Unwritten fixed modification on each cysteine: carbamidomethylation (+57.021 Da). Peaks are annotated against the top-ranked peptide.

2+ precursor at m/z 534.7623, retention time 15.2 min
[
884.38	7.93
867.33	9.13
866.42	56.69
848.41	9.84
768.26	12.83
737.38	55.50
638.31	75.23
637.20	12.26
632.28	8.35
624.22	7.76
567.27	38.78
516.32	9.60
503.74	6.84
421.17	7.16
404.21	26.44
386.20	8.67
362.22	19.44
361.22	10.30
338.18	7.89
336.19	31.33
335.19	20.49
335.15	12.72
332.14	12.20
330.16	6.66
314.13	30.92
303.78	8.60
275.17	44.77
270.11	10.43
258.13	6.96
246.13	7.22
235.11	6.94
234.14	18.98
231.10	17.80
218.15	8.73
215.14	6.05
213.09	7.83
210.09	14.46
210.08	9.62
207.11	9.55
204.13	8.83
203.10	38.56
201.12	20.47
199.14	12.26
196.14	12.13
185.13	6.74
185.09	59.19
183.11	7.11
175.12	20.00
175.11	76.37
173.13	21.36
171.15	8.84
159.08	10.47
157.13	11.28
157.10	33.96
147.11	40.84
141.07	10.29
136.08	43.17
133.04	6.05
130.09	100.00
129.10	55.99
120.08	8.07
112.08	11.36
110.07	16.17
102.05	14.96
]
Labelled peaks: 102.05 (imm E) | 129.10 (y1-H2O) | 130.09 (y1-NH3) | 136.08 (imm Y) | 147.11 (y1) | 175.11 (a2) | 185.09 (b2-H2O) | 201.12 (y2-NH3) | 203.10 (b2) | 207.11 (int(AY-CO)) | 213.09 (int(TE-H2O)) | 218.15 (y2) | 231.10 (int(TE)) | 235.11 (int(AY)) | 275.17 (y3) | 314.13 (b3-H2O) | 330.16 (int(TEV)) | 332.14 (b3) | 386.20 (y4-H2O) | 404.21 (y4) | 421.17 (int(AYEG)) | 567.27 (y5) | 638.31 (y6) | 737.38 (y7) | 848.41 (y8-H2O) | 866.42 (y8)
What it could be:
1. TTEVAYEGAK (confidence 0.99)
Molecular formula: C46H73N11O18; Calculated monoisotopic mass: 1067.5135 Da; Intensity explained: 65%; Cleavages seen: 8 of 9; Measured neutral mass: 1067.510 Da; Order not fixed by the main ion series: none

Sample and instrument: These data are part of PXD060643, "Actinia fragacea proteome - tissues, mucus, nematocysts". Organism: Actinia fragacea. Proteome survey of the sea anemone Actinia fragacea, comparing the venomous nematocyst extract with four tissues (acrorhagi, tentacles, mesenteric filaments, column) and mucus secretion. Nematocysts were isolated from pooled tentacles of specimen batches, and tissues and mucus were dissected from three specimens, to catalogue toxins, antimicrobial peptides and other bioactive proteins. The proteins were cleaved with trypsin. Instrument and fragmentation method: Q Exactive HF, HCD.